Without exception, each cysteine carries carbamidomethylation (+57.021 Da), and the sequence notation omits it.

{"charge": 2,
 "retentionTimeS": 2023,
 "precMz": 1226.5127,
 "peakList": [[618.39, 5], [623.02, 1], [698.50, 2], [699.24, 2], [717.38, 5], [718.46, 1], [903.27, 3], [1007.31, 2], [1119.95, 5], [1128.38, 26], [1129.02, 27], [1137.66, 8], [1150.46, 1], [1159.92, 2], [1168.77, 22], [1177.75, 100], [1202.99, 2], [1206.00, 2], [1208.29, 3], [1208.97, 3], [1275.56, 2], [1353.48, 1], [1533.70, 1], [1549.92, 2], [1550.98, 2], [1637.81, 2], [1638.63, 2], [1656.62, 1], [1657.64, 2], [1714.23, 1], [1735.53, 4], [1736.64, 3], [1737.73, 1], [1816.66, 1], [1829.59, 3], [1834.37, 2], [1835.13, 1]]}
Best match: KVLS[+79.9663]DS[+79.9663]EEEEKDADVPGTSTR - 0.90
Modified residues: phosphorylation on S4 and phosphorylation on S6 | Theoretical neutral mass: 2451.0091 Da | Precursor mass error: +0.7 ppm | Share of listed intensity explained: 62% | Cleavages seen: 5 of 20 | Protein: PH-interacting protein (Phip, Q8VDD9) | Protein positions: 1278-1298 | Species: Mus musculus | Residues the ladder does not order: K1-D5, S6-E9, E10-D12, A13-D14, P16-R21
Annotation:
  618.39 y_6
  717.38 y_7
  718.46 y_7 M+1
  903.27 y_9
  1128.38 y_11-H2O
  1177.75 precursor-H3PO4(2+)
  1208.29 b_10-H3PO4
  1275.56 y_12
  1637.81 b_14-H3PO4
  1638.63 b_14-H3PO4 M+1
  1735.53 b_14
  1816.66 b_15-H2O
  1829.59 y_16

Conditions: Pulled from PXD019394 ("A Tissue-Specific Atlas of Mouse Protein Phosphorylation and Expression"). The material is from Mus musculus. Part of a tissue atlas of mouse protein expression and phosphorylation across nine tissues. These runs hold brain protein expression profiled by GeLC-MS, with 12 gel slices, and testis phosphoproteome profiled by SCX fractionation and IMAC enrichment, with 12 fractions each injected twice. Recorded for this sample: run type: fraction series; material: testis; extract: phosphopeptides, SCX-IMAC enrichment; fraction: 10. Proteins were cut into peptides with trypsin. The mass spectrometer used was LTQ Orbitrap, with CID as the fragmentation method. Fragment masses are of low resolution, good to about 0.5 m/z.